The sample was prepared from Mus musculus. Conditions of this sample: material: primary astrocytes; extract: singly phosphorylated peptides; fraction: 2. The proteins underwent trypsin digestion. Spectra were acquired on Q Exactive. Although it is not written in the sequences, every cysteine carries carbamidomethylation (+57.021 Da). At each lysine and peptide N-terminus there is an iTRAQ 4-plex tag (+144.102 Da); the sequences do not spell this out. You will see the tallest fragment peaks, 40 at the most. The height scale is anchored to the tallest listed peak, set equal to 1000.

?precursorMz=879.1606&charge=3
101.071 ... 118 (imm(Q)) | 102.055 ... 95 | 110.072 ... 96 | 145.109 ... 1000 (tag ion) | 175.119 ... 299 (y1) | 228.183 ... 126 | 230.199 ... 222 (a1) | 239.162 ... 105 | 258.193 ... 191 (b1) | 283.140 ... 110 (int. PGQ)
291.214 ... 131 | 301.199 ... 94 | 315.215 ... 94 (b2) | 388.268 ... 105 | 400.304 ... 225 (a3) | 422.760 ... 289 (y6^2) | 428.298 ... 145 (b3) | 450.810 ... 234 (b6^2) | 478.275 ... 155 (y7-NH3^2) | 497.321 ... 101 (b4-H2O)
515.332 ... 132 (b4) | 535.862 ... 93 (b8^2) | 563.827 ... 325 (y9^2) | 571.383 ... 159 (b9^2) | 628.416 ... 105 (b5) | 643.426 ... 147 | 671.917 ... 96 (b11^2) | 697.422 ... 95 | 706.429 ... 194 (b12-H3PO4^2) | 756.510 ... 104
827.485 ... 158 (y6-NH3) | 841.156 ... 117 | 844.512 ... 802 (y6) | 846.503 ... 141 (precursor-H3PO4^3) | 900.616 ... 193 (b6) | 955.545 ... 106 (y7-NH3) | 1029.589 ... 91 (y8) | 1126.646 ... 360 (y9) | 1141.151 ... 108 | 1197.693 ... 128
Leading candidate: IGLSLKLGASNS(ph)PGQPNSVKR
ID confidence: confident, 99%
PTMs: phosphorylation on S12
Formula: C103[13C]9H196N32[15N]3O35P
Monoisotopic mass: 2634.4584 Da
Precursor mass error: +0.6 ppm
Intensity explained: 81%
Bonds covered: 13 of 20
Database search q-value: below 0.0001
Organism: Mus musculus